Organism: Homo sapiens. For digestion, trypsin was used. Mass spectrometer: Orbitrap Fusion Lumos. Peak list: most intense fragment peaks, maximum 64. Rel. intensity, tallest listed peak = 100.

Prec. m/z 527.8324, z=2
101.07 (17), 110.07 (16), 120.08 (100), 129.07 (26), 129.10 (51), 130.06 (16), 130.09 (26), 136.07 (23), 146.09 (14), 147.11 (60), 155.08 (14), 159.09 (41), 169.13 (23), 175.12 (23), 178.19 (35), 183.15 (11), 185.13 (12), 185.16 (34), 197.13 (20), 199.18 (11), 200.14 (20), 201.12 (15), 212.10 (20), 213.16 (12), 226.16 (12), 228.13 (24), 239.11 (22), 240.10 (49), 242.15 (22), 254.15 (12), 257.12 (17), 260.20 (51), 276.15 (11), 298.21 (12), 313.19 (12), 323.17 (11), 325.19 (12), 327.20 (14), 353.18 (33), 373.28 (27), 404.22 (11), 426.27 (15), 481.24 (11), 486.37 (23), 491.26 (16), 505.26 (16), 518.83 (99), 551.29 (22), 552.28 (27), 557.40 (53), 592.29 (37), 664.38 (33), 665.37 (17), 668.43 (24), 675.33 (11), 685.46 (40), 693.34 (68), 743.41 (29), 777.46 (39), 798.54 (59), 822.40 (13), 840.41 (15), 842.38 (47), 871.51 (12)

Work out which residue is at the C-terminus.
Lysine (K)

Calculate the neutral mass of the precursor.
1053.650 Da, calculated as (m/z − 1.00728) × 2.

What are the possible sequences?
QQLQALLLK
Conf.: 99%

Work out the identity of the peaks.
ion	m/z
a1+	101.07
y1-H2O+	129.10
y1-NH3+	130.09
y1+	147.11
internal-AL	185.13
b2-H2O+	239.11
b2-NH3+	240.10
internal-QL	242.15
b2+	257.12
y2+	260.20
internal-ALL	298.21
internal-LQA	313.19
b3-NH3+	353.18
y3+	373.28
internal-LQAL	426.27
b4-NH3+	481.24
y4+	486.37
parent-H2O++	518.83
b5-H2O+	551.29
b5-NH3+	552.28
y5+	557.40
b6-H2O+	664.38
b6-NH3+	665.37
y6-NH3+	668.43
y6+	685.46
b7-H2O+	777.46
y7+	798.54
Looks chimeric with: KLLDSWFTSTQEK, 3+, precursor 528.27. Ions: y2+ 276.15, y4+ 505.26, y5+ 592.29, y6+ 693.34, b6+ 743.41, y7+ 840.41